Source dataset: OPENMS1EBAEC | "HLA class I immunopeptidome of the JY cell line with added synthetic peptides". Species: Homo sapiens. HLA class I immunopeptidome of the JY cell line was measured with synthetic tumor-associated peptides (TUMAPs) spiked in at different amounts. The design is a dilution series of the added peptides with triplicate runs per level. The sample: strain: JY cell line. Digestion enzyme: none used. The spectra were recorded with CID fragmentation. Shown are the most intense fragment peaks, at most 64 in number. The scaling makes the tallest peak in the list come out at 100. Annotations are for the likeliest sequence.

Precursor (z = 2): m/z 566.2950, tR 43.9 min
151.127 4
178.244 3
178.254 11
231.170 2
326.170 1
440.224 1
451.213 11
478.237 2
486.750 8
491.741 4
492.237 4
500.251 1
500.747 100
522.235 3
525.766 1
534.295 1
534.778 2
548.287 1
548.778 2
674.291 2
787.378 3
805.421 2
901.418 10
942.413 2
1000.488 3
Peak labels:
500.747 b9^2+
451.213 b8^2+
901.418 b8
492.237 b9-NH3^2+
491.741 b9-H2O^2+
787.378 b7
1000.488 b9
674.291 b6
231.170 y2
534.295 precursor-CH4SO^2+
440.224 b4
Assignment: RPADSM[+15.9949]LNVL
P(correct): 0.99
Modified residues: oxidation on M6
Elemental formula: C47H82N14O16S
Monoisotopic mass: 1130.5754 Da
Precursor error: +0.0 ppm
Explained intensity: 76%
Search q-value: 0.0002
Protein's organism: Homo sapiens
Measured neutral mass: 1130.575 Da
Order not shown by the fragments: R1-D4, S5-M6